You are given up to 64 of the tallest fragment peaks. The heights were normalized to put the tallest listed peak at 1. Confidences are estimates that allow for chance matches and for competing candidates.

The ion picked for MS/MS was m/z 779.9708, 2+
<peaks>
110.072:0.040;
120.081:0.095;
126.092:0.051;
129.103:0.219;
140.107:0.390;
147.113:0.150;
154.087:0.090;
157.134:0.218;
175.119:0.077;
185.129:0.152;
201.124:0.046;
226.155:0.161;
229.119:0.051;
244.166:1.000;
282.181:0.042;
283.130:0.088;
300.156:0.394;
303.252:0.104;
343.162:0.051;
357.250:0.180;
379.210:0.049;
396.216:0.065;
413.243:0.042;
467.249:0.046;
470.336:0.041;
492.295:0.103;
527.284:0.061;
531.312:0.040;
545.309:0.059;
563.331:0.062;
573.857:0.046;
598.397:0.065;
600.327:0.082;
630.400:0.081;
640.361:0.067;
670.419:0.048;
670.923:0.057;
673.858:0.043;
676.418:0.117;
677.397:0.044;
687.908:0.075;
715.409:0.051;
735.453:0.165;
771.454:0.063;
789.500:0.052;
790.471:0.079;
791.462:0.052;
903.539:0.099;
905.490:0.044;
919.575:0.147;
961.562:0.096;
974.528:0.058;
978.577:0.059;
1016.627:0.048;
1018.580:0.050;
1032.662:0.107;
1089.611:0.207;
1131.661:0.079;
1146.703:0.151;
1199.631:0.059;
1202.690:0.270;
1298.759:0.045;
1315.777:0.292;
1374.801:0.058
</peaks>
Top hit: ALDLNLK(prop)HQILPK
P(correct): 90%
PTMs: propionylation on K7 | Molecular formula: C72H123N19O19 | Theoretical neutral mass: 1557.9243 Da | Mass error: +1.8 ppm | Cleavages seen: 11 of 12 | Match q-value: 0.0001 | Protein: Cytochrome b-c1 complex subunit 7 (UQCRB, P14927) | Residues: 66-78 | Observed mass: 1557.927 Da | Residues the ladder does not order: A1-L2
Annotation:
110.072 immonium H
129.103 y1-H2O
147.113 y1
157.134 a2
185.129 b2
201.124 LD-CO internal
226.155 y2-H2O
229.119 LD internal
244.166 y2
300.156 b3
343.162 DLN internal
357.250 y3
379.210 HQI internal
413.243 b4
470.336 y4
492.295 HQIL internal
527.284 b5
545.309 b9(2+)
563.331 LK(prop)HQ internal
573.857 y9(2+)
598.397 y5
630.400 y10(2+)
640.361 b6
687.908 y11(2+)
735.453 y6
771.454 precursor-NH3(2+)
919.575 y7
961.562 b8
1032.662 y8
1089.611 b9
1146.703 y9
1202.690 b10
1298.759 b11-NH3
1315.777 b11
1374.801 y11

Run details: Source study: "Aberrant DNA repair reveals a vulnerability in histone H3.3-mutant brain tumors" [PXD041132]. Sample source (organism): Homo sapiens. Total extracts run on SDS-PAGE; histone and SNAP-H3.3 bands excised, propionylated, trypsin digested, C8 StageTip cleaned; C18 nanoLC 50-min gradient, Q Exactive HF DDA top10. Experimental condition: strain: U2OS; material: cells (histone gel bands from total extract). The digest was prepared with trypsin. The mass spectrometer used was Q Exactive HF, with HCD as the fragmentation method.